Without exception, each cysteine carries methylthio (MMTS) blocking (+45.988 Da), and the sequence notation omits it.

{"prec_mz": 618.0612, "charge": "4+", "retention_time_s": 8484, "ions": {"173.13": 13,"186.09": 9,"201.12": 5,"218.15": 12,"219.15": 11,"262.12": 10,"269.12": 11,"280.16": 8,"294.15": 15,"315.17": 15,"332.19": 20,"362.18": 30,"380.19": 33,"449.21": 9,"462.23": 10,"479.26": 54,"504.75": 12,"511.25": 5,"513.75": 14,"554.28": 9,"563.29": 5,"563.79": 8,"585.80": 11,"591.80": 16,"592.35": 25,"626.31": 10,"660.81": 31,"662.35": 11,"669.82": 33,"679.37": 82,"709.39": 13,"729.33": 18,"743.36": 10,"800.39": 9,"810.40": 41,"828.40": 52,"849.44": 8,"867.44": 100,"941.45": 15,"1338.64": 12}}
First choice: ELHPDHVPTVGSSFVGMSLFNAK
Probability: 99%
Modifications: none; Formula: C111H169N29O33S; Monoisotopic mass: 2468.2158 Da; Precursor error: -0.1 ppm; Intensity explained: 74%; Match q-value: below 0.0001; From protein: Squalene epoxidase ERG1 (ERG1, P32476); Residues: 218-240; Protein's organism: Saccharomyces cerevisiae; Order not shown by the fragments: L2-H3, P4-H6, P8-T9, S12-V15, G16-M17, S18-L19, A22-K23
Matched peaks: y8 at 867.44, y6 at 679.37, y4 at 479.26, b7 at 828.40, b3 at 380.19, b13-H2O++ at 669.82, b3-H2O at 362.18, y3 at 332.19, b6 at 729.33, b11++ at 591.80, y3-NH3 at 315.17, b9++ at 513.75, b13-H2O at 1338.64, b9-H2O++ at 504.75, y2 at 218.15, y22++++ at 585.80, y6-NH3 at 662.35, b12-H2O++ at 626.31, y4-NH3 at 462.23, b14-H2O++ at 743.36, int FN at 262.12, int PDHV at 449.21, int NA at 186.09, b10-H2O++ at 554.28, b10++ at 563.29, y2-NH3 at 201.12

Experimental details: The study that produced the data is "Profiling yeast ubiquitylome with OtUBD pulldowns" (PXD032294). Sample origin: Saccharomyces cerevisiae. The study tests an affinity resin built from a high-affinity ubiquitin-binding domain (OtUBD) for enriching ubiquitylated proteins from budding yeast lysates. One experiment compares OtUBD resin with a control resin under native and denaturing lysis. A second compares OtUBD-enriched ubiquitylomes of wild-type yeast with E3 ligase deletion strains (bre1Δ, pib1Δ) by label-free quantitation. Conditions of this sample: material: whole cell lysate, affinity pulldown eluate; medium: YPD; time: mid-exponential phase. Protease used: trypsin. MS instrument: Q Exactive.